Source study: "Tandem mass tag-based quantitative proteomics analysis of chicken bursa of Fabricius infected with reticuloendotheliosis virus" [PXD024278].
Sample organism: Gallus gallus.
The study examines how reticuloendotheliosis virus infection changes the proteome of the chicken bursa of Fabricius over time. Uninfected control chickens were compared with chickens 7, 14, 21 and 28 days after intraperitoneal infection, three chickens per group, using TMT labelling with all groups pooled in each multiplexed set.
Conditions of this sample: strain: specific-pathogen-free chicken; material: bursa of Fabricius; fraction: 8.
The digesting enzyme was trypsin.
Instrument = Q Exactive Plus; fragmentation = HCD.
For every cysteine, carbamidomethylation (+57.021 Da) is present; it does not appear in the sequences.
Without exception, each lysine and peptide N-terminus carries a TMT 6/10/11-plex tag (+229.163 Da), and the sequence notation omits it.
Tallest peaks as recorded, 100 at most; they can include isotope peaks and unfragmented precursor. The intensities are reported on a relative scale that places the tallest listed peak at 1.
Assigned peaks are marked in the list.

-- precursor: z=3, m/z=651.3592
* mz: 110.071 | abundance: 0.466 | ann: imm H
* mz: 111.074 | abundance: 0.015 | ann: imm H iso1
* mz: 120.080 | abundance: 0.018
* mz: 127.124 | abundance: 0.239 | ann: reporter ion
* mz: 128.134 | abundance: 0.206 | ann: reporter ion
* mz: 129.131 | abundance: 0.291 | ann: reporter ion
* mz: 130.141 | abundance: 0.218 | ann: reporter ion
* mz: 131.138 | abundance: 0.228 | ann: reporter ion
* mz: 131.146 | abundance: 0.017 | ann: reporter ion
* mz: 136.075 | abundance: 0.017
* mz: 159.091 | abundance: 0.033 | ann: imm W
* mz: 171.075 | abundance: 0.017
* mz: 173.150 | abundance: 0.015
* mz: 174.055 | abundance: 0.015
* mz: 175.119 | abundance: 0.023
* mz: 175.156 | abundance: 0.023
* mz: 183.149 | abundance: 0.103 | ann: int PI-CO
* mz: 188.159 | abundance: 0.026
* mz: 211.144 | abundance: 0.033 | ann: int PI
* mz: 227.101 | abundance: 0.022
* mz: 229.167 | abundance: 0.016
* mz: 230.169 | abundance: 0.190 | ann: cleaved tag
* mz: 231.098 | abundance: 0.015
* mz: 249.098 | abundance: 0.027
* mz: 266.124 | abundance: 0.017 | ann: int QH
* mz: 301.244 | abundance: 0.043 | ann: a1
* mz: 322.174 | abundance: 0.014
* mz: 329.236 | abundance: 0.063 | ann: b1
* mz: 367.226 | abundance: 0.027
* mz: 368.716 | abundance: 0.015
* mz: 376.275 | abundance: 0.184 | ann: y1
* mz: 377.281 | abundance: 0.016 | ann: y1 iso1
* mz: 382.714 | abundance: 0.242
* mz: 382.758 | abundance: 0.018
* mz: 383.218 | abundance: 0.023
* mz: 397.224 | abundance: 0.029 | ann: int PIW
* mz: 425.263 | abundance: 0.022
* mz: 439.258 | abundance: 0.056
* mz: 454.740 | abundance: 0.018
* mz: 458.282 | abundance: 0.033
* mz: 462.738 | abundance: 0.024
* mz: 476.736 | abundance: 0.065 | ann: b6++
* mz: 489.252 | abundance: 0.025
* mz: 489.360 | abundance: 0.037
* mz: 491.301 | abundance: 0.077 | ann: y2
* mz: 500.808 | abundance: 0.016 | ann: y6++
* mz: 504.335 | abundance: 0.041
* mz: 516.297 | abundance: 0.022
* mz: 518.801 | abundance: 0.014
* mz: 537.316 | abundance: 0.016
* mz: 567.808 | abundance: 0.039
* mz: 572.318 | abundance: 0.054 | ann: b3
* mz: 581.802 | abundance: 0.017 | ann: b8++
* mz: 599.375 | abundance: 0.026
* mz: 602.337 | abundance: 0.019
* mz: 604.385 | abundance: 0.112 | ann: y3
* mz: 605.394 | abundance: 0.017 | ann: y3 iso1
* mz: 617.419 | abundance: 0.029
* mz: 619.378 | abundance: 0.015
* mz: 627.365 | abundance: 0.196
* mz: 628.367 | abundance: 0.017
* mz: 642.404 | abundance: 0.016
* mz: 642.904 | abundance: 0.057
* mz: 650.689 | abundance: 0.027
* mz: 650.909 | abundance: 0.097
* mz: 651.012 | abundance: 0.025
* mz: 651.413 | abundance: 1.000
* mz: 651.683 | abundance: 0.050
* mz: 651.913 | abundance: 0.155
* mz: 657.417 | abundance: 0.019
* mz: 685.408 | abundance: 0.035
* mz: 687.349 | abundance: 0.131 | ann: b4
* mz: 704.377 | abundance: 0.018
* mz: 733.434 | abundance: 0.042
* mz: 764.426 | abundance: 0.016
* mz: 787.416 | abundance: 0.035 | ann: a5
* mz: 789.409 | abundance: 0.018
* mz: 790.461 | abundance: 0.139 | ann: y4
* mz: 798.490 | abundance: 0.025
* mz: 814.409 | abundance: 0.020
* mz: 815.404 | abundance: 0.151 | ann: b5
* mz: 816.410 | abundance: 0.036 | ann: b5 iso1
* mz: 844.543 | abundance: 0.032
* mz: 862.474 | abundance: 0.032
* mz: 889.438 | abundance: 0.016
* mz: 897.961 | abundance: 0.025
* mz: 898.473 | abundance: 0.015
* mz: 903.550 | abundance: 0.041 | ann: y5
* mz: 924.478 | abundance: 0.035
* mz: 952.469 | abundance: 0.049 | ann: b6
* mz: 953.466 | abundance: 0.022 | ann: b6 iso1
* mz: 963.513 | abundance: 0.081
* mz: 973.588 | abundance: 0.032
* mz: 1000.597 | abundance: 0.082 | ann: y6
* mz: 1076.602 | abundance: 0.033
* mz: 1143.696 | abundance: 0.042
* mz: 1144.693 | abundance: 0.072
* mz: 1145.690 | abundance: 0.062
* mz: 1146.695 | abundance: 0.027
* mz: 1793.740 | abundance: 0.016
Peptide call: VQDDQHPIWLDK (near certain)
Mass error: -0.6 ppm; Share of listed intensity explained: 51%; Cleavages seen: 10 of 11; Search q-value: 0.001; From protein: Complex I intermediate-associated protein 30, mitochondrial (NDUFAF1, E1BZH1); Taxon: Gallus gallus; Measured neutral mass: 1951.056 Da